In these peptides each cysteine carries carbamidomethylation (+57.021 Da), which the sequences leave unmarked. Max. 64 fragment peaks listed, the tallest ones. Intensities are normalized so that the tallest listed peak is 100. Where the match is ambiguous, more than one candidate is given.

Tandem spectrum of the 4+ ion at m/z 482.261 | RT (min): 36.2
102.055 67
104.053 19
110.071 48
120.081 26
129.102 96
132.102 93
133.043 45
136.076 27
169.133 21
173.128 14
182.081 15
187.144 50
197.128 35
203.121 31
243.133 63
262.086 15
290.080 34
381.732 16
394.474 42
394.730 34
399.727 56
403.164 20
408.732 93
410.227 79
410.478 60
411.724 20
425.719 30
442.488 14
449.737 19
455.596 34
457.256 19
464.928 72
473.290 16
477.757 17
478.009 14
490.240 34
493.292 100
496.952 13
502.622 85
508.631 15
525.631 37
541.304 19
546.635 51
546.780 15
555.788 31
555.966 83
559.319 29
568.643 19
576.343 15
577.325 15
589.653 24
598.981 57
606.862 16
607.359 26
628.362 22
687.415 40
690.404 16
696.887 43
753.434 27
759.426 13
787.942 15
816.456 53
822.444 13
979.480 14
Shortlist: {"TLRTSKEPVSRHLCEL": "confident"}
Theoretical neutral mass: 1925.0153 Da | Backbone bonds with an ion: 9 of 15 | From protein: AP-2 complex subunit alpha-1 (AP2A1, O95782) | Residues: 957-972 | Species: Homo sapiens | Neutral mass: 1925.015 Da | Residues whose order the peaks leave open: T1-S5, V9-R11
Annotation: 102.055 imm. E, 110.071 imm. H, 132.102 y1, 133.043 imm. C(cam), 187.144 a2, 197.128 b2-H2O, 243.133 y2-H2O, 262.086 int CE-CO, 290.080 int CE, 399.727 b7-H2O(2+), 403.164 y3-H2O, 408.732 b7(2+), 457.256 b8(2+), 464.928 b12(3+), 477.757 p-H2O(4+), 478.009 p-NH3(4+), 502.622 b13(3+), 541.304 b5-H2O, 546.780 y9-H2O(2+), 555.788 y9(2+), 555.966 b14(3+), 559.319 b5, 598.981 b15(3+), 628.362 b11(2+), 687.415 b6, 690.404 int PVSRHL, 696.887 b12(2+), 753.434 b13(2+), 816.456 b7

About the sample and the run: Sample: Homo sapiens. Conditions of this sample: material: prefrontal cortex, sarkosyl-insoluble filament extract; clinical group: FTLD-TDP type C; extract: sarkosyl-insoluble, chymotrypsin digest; fraction: 3. Peptides were generated by digestion with chymotrypsin. MS instrument: Q Exactive Plus | fragmentation: HCD.